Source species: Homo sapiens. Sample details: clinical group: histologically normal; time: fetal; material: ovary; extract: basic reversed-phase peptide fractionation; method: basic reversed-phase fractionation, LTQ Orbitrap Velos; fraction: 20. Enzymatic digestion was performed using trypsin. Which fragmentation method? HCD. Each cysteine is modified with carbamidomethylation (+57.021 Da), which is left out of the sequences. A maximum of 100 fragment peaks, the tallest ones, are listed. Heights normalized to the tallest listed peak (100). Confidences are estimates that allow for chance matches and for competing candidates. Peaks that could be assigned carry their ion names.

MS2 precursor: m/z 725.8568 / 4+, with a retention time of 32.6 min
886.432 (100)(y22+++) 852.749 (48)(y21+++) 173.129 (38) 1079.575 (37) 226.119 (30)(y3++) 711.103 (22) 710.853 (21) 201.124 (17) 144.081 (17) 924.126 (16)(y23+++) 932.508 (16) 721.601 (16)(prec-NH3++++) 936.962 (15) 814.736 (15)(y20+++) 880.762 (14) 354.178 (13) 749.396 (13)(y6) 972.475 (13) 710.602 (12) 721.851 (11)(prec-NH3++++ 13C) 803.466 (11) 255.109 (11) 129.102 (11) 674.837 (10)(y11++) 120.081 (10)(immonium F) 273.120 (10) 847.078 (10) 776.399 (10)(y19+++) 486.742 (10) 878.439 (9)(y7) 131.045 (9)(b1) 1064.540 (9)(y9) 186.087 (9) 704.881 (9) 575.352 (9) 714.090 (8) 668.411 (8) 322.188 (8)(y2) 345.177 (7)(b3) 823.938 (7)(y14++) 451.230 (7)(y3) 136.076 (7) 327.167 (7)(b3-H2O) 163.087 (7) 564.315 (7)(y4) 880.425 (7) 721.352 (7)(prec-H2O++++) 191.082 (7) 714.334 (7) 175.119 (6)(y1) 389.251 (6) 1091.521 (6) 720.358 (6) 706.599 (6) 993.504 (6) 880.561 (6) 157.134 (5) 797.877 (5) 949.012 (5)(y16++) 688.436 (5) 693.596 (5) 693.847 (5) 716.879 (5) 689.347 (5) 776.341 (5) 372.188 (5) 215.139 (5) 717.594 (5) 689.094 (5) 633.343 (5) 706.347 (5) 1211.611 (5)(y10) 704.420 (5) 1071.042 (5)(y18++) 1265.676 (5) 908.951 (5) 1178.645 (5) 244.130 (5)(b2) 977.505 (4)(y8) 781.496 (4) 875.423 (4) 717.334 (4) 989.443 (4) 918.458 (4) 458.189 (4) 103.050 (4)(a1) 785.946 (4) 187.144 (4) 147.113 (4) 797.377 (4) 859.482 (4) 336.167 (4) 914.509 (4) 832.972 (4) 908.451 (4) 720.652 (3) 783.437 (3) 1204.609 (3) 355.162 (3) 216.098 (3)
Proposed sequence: (carb)-SLTNDWEDHLAVKHFSVEGQLEFR
Match confidence: 99%
Other candidates: nothing close
PTMs: carbamylation on the N-terminus
Chemical formula: C129H190N36O41
Calculated mass: 2899.3889 Da
Explained intensity: 40%
Backbone bonds with an ion: 18 of 23
Neutral mass: 2899.398 Da
Order not fixed by the main ion series: E7-D8, H9-L10, A11-K13, G19-Q20